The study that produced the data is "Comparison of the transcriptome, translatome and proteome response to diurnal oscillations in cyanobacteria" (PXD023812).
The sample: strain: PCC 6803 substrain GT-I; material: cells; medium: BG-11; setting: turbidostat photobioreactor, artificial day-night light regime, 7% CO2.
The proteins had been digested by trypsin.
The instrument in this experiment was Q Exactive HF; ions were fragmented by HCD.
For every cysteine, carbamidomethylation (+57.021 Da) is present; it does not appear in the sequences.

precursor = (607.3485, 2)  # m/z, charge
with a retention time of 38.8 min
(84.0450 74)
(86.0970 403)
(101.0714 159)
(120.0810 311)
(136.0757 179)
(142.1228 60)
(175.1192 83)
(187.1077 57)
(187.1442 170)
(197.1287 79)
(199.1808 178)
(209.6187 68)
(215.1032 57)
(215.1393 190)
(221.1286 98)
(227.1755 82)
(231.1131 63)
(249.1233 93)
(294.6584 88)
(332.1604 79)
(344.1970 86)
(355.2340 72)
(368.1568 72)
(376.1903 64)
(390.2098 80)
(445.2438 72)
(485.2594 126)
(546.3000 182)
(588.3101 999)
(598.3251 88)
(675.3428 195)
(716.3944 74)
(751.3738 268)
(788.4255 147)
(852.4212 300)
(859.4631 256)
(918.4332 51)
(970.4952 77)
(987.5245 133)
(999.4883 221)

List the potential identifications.
LLQALEGVSQR
Assignment confidence: secure, 99%

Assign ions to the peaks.
84.0450 is immonium E-H2O; 86.0970 is immonium L/I; 101.0714 is immonium Q; 175.1192 is y1+; 199.1808 is a2+; 227.1755 is b2+; 355.2340 is b3+; 390.2098 is y3+; 485.2594 is y9-H2O++; 546.3000 is y5+; 675.3428 is y6+; 788.4255 is y7+; 859.4631 is y8+; 970.4952 is y9-NH3+; 987.5245 is y9+
Likely also present: LTFTYPASTGR, charge 2, m/z 607.31; its peaks: 215.1393 is b2+; 588.3101 is y6+; 751.3738 is y7+; 852.4212 is y8+; 999.4883 is y9+